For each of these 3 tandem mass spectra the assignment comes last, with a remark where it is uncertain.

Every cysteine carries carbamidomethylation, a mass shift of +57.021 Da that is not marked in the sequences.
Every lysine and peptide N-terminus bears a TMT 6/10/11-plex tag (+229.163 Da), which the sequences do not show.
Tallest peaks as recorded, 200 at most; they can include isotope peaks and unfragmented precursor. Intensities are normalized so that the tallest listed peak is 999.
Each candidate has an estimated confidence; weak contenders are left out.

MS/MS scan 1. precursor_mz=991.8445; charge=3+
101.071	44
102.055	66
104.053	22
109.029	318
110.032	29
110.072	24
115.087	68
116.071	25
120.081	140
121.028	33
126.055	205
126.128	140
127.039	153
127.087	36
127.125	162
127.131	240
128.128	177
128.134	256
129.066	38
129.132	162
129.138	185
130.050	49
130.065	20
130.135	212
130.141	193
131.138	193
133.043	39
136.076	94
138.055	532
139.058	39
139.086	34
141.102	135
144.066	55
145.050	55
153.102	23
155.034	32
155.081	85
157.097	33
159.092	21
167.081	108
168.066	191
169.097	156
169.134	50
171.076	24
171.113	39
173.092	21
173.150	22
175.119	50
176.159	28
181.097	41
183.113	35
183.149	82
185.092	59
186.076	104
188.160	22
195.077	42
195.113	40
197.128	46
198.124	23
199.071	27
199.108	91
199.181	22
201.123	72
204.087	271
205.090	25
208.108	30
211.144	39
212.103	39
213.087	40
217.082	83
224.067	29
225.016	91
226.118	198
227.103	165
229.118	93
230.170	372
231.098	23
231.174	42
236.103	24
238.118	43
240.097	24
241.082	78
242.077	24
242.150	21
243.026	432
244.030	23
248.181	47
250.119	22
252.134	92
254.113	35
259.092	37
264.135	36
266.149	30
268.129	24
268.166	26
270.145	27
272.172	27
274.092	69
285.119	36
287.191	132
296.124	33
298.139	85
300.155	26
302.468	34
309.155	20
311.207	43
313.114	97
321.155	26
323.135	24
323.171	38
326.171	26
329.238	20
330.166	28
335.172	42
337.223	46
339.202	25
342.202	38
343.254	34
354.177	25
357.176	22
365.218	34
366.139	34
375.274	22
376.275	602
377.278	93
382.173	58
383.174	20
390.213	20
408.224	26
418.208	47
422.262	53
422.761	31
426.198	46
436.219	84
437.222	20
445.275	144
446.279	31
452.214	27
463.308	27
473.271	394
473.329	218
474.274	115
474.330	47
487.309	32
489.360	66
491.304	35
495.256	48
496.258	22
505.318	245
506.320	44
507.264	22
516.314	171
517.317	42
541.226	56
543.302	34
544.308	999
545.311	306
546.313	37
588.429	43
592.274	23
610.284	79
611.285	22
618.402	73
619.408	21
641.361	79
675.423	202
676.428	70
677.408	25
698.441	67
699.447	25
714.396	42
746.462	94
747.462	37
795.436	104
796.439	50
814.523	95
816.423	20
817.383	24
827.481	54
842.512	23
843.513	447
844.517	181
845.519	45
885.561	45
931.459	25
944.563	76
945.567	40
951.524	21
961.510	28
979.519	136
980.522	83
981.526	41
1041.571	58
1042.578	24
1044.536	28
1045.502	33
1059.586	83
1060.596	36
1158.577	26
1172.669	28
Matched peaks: -
Possible sequences: no confident match

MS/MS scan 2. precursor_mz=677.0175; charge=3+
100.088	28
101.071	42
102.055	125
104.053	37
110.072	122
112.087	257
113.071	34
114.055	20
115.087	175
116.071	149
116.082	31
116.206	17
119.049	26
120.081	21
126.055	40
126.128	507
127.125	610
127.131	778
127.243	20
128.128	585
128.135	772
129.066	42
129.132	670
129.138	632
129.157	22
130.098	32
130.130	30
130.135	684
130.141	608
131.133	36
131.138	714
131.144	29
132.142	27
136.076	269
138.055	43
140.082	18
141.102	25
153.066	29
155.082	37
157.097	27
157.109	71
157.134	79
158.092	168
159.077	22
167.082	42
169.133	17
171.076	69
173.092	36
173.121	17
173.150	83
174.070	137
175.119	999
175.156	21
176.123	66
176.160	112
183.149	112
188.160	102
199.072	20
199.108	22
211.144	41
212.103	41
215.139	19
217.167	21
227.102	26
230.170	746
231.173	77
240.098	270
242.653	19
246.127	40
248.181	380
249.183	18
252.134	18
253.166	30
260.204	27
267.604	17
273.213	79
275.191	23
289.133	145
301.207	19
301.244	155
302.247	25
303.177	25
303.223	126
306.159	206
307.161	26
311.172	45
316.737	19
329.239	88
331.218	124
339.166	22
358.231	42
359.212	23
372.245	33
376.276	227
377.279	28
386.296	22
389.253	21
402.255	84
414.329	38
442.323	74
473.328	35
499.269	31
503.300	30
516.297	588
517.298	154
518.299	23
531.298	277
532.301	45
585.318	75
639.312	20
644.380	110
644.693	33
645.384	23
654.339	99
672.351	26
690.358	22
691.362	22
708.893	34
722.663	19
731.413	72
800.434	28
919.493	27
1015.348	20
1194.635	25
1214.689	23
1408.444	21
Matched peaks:
- 102.055: E immonium
- 104.053: M immonium
- 112.087: R-17 immonium
- 126.128: tag reporter
- 127.125: tag reporter
- 127.131: tag reporter
- 128.128: tag reporter
- 128.135: tag reporter
- 129.132: tag reporter
- 129.138: tag reporter
- 130.130: tag reporter
- 130.135: tag reporter
- 130.141: tag reporter
- 131.133: tag reporter
- 131.138: tag reporter
- 131.144: tag reporter
- 132.142: tag reporter 13C
- 157.109: y1-18
- 158.092: y1-17
- 175.119: y1
- 176.123: y1 13C
- 230.170: cleaved tag
- 231.173: cleaved tag 13C
- 289.133: y2-17
- 303.223: a1
- 306.159: y2
- 307.161: y2 13C
- 331.218: b1
- 402.255: b2
- 499.269: y4-17
- 503.300: a3
- 516.297: y4
- 517.298: y4 13C
- 518.299: y4 13C2
- 531.298: b3
- 532.301: b3 13C
- 585.318: y5-98
- 644.380: b4
- 645.384: b4 13C
- 672.351: y6-98
- 731.413: b5
- 800.434: b6-18
- 919.493: b7
Possible sequences:
1. TAEISSTALRSS[Phospho]PIMR (90%)

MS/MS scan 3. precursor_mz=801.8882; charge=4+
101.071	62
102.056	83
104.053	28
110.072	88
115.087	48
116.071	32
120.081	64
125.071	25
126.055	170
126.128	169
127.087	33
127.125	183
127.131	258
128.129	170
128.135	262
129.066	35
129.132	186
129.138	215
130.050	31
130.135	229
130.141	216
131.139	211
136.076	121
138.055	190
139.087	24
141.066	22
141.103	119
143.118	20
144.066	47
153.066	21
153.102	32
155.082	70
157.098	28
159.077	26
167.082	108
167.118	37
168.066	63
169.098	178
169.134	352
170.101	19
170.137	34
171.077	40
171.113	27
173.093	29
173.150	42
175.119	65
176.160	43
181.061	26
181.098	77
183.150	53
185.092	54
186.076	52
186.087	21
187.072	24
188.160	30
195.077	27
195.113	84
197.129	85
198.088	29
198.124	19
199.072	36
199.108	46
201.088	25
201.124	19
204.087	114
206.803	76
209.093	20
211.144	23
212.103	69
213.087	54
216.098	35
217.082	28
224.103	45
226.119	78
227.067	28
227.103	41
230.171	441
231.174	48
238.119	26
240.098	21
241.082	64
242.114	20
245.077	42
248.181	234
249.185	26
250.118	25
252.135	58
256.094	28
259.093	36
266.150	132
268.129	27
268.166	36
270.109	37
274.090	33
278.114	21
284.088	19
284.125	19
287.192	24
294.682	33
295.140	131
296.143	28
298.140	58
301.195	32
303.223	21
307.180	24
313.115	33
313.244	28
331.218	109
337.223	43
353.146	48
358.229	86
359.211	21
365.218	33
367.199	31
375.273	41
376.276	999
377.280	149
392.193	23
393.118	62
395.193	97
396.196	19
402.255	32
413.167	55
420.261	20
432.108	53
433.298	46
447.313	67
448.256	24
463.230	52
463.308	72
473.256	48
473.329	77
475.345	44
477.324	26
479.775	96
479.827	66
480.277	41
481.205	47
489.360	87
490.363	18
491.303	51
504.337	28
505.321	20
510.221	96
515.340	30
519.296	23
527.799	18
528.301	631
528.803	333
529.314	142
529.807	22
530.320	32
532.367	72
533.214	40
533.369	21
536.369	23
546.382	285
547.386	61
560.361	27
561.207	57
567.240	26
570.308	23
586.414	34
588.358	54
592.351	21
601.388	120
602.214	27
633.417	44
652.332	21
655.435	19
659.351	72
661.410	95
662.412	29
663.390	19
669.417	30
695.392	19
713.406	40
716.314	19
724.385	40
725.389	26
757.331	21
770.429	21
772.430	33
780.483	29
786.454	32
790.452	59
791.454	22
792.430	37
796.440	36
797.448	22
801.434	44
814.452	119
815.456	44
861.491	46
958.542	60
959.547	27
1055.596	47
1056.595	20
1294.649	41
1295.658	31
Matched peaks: -
Possible sequences: unidentified

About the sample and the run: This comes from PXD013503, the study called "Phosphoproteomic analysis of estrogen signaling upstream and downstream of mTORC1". Species sampled: Homo sapiens. Mass spectrometer used: Q Exactive.